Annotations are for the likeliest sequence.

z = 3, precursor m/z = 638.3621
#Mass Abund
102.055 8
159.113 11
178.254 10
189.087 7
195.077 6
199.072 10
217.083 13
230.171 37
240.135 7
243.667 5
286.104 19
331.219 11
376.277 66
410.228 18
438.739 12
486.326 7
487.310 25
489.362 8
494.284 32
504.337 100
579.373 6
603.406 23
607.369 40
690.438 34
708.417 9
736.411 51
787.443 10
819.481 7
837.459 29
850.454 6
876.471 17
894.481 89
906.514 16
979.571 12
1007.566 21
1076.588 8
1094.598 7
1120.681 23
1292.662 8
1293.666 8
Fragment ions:
ion	m/z
immonium E	102.06
internal SE-CO	189.09
internal SE-H2O	199.07
internal SE	217.08
tag ion	230.17
b1+	331.22
y1+	376.28
y2-H2O+	486.33
y2-NH3+	487.31
b2+	494.28
y2+	504.34
a3+	579.37
y3+	603.41
b3+	607.37
y4+	690.44
a4+	708.42
b4+	736.41
y5+	819.48
b5+	837.46
b6-H2O+	876.47
b6+	894.48
y6+	906.51
a7+	979.57
b7+	1007.57
b8-H2O+	1076.59
b8+	1094.60
b10-H2O+	1292.66
b10-H2O+ 13C	1293.67
What it could be:
- [TMT6plex]-TYLETGLSESVQK[TMT6plex]	99%
Mods: a TMT 6/10/11-plex tag on the N-terminus and a TMT 6/10/11-plex tag on K13
Molecular formula: C79[13C]8H143N17[15N]2O28
Precursor mass error: +4.5 ppm
Intensity explained: 84%
Cleavages seen: 12 of 12
Protein: HTH cro/C1-type domain-containing protein (Dhaf_4949, B8G0K6)
Species: Desulfitobacterium hafniense
Measured neutral mass: 1912.064 Da
Stretches of unproven order: none

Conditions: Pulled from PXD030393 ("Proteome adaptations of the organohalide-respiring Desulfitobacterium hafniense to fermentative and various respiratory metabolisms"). The sample comes from Desulfitobacterium hafniense DCB-2. Desulfitobacterium hafniense strain DCB-2 was grown in six conditions (pyruvate fermentation and five respiratory combinations of electron donors: pyruvate, lactate, H2; and acceptors: fumarate, the organohalide 3-chloro-4-hydroxyphenylacetate) to identify proteins linked to each energy metabolism. Triplicate cultures (18 samples) were split over two TMT10plex sets with a pooled bridge channel, each set fractionated into 12 OFF-Gel fractions. Sample details: strain: DCB-2; material: cells; extract: OFF-Gel peptide fraction; fraction: 02. The protease used was trypsin. Setup: Orbitrap Fusion Lumos, HCD.